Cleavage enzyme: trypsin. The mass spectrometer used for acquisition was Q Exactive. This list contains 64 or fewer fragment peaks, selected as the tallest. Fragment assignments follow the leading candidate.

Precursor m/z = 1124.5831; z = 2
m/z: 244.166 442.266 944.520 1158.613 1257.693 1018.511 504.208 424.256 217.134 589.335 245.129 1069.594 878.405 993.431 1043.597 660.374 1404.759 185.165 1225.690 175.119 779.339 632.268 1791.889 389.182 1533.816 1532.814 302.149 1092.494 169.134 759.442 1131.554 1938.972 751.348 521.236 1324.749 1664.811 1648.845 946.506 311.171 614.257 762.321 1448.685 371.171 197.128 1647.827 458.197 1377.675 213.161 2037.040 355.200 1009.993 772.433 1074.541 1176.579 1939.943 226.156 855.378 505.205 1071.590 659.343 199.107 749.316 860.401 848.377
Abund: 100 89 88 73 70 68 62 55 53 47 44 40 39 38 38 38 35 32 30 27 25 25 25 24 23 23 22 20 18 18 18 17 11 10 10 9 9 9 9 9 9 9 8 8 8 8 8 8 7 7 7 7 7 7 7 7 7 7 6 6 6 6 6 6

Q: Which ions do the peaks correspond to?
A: internal-VP-CO = 169.13, a2 = 185.17, internal-VP = 197.13, internal-PT = 199.11, b2 = 213.16, internal-PF-CO = 217.13, y2-H2O = 226.16, y2 = 244.17, internal-PF = 245.13, internal-PFG = 302.15, internal-PFGS = 389.18, y4-H2O = 424.26, y4 = 442.27, internal-PFGSD = 504.21, y5 = 589.34, internal-PFGSDQ = 632.27, y6 = 660.37, y7 = 759.44, y9 = 944.52, y19-NH3++ = 1009.99, y19++ = 1018.51, y10 = 1043.60, y11 = 1158.61, y12 = 1257.69, y13 = 1404.76, y14 = 1532.81, y14 iso1 = 1533.82, y15 = 1647.83, y17 = 1791.89, y18 = 1938.97

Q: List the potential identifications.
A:
* LVPFGSDQFVDVGQVAFPTPK	99%

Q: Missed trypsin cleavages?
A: Count: 0.

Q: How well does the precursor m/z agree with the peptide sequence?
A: Since the calculated m/z is 1124.5861, the error works out to -2.6 ppm.

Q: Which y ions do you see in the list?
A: y2, y4, y5, y6, y7, y9, y10, y11, y12, y13, y14, y15, y17, y18 and y19.

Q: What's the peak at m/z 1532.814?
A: Peak at m/z 1532.814, assigned y14: the last 14 residues (QFVDVGQVAFPTPK), charge 1+.